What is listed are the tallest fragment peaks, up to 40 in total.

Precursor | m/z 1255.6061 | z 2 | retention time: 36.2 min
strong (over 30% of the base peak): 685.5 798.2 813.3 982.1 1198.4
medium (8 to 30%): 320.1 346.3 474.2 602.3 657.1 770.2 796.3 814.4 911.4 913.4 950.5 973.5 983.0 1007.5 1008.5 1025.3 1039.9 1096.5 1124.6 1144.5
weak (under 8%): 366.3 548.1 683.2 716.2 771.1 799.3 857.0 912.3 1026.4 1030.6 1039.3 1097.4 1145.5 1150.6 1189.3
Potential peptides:
1) DFGIDHIINAGGGVHGHPNGAQGGGR	almost certain
Modifications: none | Precursor mass error: +0.7 ppm | Intensity explained: 80% | Backbone bonds with an ion: 17 of 25 | Source protein: 2,3-diketo-5-methylthiopentyl-1-phosphate enolase (mtnW, O31666) | Protein's organism: Bacillus subtilis | Precursor neutral mass: 2509.198 Da | Order taken from the database: G11-V14, H15-G16, G20-A21, G23-R26
Peak labels: b3 at 320.1 | y4 at 346.3 | y5 at 474.2 | b5 at 548.1 | y7 at 602.3 | y8 at 716.2 | y9-NH3 at 796.3 | b7 at 798.2 | b7 isotope at 799.3 | y9 at 813.3 | y9 isotope at 814.4 | y19++ at 857.0 | b8 at 911.4 | b8 isotope at 912.3 | y20++ at 913.4 | y10 at 950.5 | y21++ at 982.1 | y11 or b9-H2O at 1007.5 | b9 at 1025.3 | b9 isotope at 1026.4 | y22-H2O++ at 1030.6 | y22++ at 1039.9 | b10 at 1096.5 | b10 isotope at 1097.4 | y24++ at 1124.6 | y12 at 1144.5 | y12 isotope at 1145.5 | y25-H2O++ at 1189.3 | y25++ at 1198.4

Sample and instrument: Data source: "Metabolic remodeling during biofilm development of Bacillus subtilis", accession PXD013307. The specimen is from Bacillus subtilis subsp. subtilis NCIB 3610 = ATCC 6051 = DSM 10. Sample details: strain: NCIB 3610; material: pellicle biofilm cells; time: 32 h. The peptides come from proteins digested with trypsin. Precursors were fragmented using HCD. MS2 resolution: low (0.5 m/z tolerance).